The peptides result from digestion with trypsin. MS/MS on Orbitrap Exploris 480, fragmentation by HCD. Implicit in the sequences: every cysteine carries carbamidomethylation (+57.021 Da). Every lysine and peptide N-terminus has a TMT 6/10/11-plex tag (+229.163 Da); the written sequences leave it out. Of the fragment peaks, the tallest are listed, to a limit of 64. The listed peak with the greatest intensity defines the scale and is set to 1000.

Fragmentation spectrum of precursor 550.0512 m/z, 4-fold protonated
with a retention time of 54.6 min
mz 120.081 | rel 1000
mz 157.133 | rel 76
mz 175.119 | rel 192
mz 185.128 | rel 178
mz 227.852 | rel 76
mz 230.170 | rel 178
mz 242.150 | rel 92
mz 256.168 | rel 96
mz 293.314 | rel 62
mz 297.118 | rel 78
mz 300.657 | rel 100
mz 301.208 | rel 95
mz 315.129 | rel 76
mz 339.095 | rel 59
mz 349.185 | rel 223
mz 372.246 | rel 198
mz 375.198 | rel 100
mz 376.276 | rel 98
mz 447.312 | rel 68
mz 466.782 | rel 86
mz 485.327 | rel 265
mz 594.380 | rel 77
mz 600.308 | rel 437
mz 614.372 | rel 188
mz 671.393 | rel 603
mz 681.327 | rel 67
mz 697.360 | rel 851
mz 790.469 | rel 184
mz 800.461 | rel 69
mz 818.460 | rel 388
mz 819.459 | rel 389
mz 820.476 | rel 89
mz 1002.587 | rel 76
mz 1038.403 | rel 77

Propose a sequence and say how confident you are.
AALEGFLAALQADPPQAER
Confidence: 99%
Other contenders: n/a

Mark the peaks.
ion	m/z
imm F	120.081
int(AL-CO)	157.133
y1	175.119
int(AL)	185.128
tag ion	230.170
int(LQ)	242.150
int(LAA)	256.168
y5 2+	300.657
b1	301.208
int(QAD)	315.129
y6 2+	349.185
b2	372.246
y3	375.198
b3	485.327
y5	600.308
b4	614.372
b5	671.393
y6	697.360
a6	790.469
b6-H2O	800.461
b6	818.460
b6 isotope	819.459
b8	1002.587

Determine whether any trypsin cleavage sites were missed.
None.

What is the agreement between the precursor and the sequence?
The calculated m/z is 550.0508, so the error is +0.7 ppm.

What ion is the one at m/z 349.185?
You are looking at y6 2+ at m/z 349.185, which corresponds to the last 6 residues (PPQAER), charge 2+.

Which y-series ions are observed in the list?
y1, y3, y5 and y6.